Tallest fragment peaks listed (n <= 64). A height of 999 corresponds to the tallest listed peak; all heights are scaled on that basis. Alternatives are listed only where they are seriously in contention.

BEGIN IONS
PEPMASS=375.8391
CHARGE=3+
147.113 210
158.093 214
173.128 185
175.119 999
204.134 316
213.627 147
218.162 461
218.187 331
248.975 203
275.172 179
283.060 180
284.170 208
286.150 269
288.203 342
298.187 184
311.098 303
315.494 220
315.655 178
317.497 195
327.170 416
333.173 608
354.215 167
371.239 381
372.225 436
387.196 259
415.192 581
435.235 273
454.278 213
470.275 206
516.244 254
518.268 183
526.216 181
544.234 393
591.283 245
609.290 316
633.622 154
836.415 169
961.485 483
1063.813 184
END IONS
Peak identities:
| m/z | ion |
|---|---|
| 175.119 | y1 |
| 288.203 | y2 |
| 435.235 | y3 |
| 286.150 | b2 |
| 415.192 | b3 |
| 544.234 | b4 |
| 158.093 | y1-NH3 |
| 371.239 | y3-CH4SO |
| 526.216 | b4-H2O |
| 387.196 | a3 |
| 516.244 | a4 |
Interpretation: REEEM(ox)M(ox)IR
Probability: 99%
Modifications: oxidation on M5 and oxidation on M6
Molecular formula: C43H76N14O17S2
Theoretical neutral mass: 1124.4954 Da
Share of listed intensity explained: 36%
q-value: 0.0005
Source protein: Splicing factor, proline- and glutamine-rich (SFPQ, P23246)
Taxon: Homo sapiens
Precursor neutral mass: 1124.495 Da

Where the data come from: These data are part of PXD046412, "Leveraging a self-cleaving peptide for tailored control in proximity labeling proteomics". The biological material was derived from Homo sapiens. Recorded for this sample: material: cells; extract: streptavidin pull-down of biotinylated proteins. The peptides result from digestion with trypsin. Instrument used: Q Exactive HF. Fragment m/z values are singly charged equivalents where a charge could be assigned, and as recorded otherwise.